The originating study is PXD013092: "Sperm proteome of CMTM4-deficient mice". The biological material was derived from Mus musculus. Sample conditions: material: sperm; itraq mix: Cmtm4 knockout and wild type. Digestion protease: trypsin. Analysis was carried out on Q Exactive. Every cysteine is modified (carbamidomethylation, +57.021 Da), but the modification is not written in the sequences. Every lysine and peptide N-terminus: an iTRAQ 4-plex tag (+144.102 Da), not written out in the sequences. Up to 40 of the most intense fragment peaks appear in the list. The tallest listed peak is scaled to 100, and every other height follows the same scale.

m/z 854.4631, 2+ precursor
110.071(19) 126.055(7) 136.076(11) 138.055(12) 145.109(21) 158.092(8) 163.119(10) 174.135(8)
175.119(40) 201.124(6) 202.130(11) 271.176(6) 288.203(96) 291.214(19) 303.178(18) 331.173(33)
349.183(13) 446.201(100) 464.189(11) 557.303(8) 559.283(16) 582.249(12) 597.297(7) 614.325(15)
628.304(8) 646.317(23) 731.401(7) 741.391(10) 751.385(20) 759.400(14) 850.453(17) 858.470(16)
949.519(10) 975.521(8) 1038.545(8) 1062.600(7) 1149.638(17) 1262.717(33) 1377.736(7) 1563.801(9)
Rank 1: GEN(+0.98)LSLVVHGPGDIR - 99%
Theoretical neutral mass: 1706.9073 Da
Precursor mass error: +2.5 ppm
Share of listed intensity explained: 83%
Bond coverage: 12 of 14
Neutral mass: 1706.912 Da
Ions assigned: immonium H 110.071; cleaved tag 145.109; y1-NH3+ 158.092; a1+ 174.135; y1+ 175.119; int(LS) 201.124; b1+ 202.130; y2-NH3+ 271.176; y2+ 288.203; a2+ 303.178; b2+ 331.173; b3+ 446.201; y5+ 557.303; b4+ 559.283; y6-NH3+ 597.297; y6+ 614.325; b5-H2O+ 628.304; b5+ 646.317; a6+ 731.401; b6-H2O+ 741.391; y7+ 751.385; b6+ 759.400; y8+ 850.453; b7+ 858.470; y9+ 949.519; y10+ 1062.600; y11+ 1149.638; y12+ 1262.717; y13+ 1377.736